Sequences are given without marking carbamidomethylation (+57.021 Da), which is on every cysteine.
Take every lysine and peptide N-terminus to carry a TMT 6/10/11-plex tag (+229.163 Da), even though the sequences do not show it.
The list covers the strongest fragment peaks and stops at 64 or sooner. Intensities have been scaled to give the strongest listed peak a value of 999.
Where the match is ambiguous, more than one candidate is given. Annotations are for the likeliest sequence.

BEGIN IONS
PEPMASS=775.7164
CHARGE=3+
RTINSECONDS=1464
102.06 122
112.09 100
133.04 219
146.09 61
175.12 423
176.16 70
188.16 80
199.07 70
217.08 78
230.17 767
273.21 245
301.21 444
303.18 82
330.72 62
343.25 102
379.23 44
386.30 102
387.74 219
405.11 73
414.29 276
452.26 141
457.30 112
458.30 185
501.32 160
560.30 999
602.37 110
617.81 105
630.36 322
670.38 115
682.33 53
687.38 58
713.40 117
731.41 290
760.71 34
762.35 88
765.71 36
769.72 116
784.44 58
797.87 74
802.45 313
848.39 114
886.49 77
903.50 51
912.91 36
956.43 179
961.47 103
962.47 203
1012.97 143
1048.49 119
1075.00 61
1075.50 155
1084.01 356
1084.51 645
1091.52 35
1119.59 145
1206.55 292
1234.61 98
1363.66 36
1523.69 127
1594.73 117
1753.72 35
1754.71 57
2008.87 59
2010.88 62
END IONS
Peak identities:
ion	m/z
Imm-E	102.06
Imm-R-NH3	112.09
Imm-C(cam)	133.04
y1	175.12
internal-SE-H2O	199.07
internal-SE	217.08
cleaved tag	230.17
a1	273.21
b1	301.21
y2	303.18
y3++	330.72
y4-NH3++	379.23
a2	386.30
y4++	387.74
internal-CED	405.11
b2	414.29
y5++	452.26
b3	501.32
y7++	560.30
a4	602.37
y8++	617.81
b4	630.36
y9++	682.33
b5-H2O	713.40
b5	731.41
y10++	762.35
precursor-H2O+++	769.72
b6-H2O	784.44
y11++	797.87
b6	802.45
y12++	848.39
y5-NH3	886.49
y13++	912.91
y14++	956.43
b7	962.47
y15++	1012.97
b8	1091.52
y7	1119.59
b9	1206.55
y8	1234.61
y9	1363.66
y10	1523.69
y11	1594.73
Peptide candidates:
- ALSETACEDSEENKQR (confident, 99%)
Elemental formula: C88[13C]8H159N25[15N]2O37S
Theoretical neutral mass: 2324.1320 Da
Mass error: -2.0 ppm
Bond coverage: 14 of 15
Precursor neutral mass: 2324.127 Da
Stretches of unproven order: S10-E11

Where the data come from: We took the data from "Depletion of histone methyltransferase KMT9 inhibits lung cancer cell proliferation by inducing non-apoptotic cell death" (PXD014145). The material is from Homo sapiens. Conditions of this sample: strain: A549; material: cells; time: 3 days after transfection; medium: DMEM with 10% fetal calf serum; mixed conditions: siControl and siKMT9alpha knock-down, 4 replicates each. The digesting enzyme was trypsin. Run on Q Exactive, fragmented with HCD.